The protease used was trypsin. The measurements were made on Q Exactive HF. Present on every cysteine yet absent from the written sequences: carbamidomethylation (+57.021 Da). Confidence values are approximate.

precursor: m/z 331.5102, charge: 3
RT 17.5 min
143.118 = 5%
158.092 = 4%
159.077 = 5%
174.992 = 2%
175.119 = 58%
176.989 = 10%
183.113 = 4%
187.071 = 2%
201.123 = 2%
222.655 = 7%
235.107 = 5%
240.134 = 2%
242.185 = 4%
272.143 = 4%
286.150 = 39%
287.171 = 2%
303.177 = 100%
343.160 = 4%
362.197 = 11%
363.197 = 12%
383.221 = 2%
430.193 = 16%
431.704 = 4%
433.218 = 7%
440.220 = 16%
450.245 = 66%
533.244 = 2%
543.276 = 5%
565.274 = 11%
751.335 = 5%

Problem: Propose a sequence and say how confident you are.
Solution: LKGEDFQR
Probability: 99%
Other contenders: none found

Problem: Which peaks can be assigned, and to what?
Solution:
y(2): 303.18
y(3): 450.25
y(1): 175.12
y(2)-17: 286.15
y(7)^2: 440.22
int(KGED): 430.19
y(4): 565.27
y(3)-17: 433.22
y(6): 751.34
int(GE-28): 159.08
b(5): 543.28
y(1)-17: 158.09
b(2): 242.19
b(5)^2: 272.14
y(7)-17^2: 431.70
int(GE): 187.07

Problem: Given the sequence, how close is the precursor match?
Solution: The calculated m/z is 331.5102, so the error is +0.1 ppm.